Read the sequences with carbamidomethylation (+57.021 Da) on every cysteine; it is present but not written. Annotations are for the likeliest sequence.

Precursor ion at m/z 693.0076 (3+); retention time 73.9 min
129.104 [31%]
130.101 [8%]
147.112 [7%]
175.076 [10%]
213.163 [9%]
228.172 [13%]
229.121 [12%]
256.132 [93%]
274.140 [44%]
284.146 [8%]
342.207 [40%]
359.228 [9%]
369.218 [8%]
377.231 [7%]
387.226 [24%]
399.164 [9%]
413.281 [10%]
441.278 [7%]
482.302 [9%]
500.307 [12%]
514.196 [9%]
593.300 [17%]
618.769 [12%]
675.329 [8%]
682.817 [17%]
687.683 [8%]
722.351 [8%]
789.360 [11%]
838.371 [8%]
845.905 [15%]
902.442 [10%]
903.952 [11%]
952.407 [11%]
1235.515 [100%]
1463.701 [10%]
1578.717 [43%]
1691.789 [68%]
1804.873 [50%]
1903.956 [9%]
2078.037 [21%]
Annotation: y1+ 147.112, y5+ 593.300, y6+ 722.351, y8+ 952.407, y10+ 1235.515, y13++ 789.360, y14++ 845.905, y15++ 902.442, b3+ 274.140, b4+ 387.226, b5+ 500.307, y2-H2O+ 228.172, b3-H2O+ 256.132, b4-H2O+ 369.218, b5-H2O+ 482.302, a4+ 359.228, internal LD 229.121, internal PWD 399.164, internal PWDD 514.196
Top candidate: SSVLLDVKPWDDETDMVK
Estimated probability: 90%
Mods: none
Molecular formula: C91H145N21O32S
Calculated mass: 2076.0085 Da
Precursor error: -3.6 ppm
Bond coverage: 8 of 17
Neutral mass: 2076.001 Da
Stretches of unproven order: S1-V3, D6-K8, P9-W10, T14-V17

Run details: Conditions of this sample: organism: Hordeum vulgare; material: seed embryo; extract: phosphopeptide enrichment (HAMMOC). Proteins were subjected to digestion with trypsin. The mass spectrometer was TripleTOF 5600.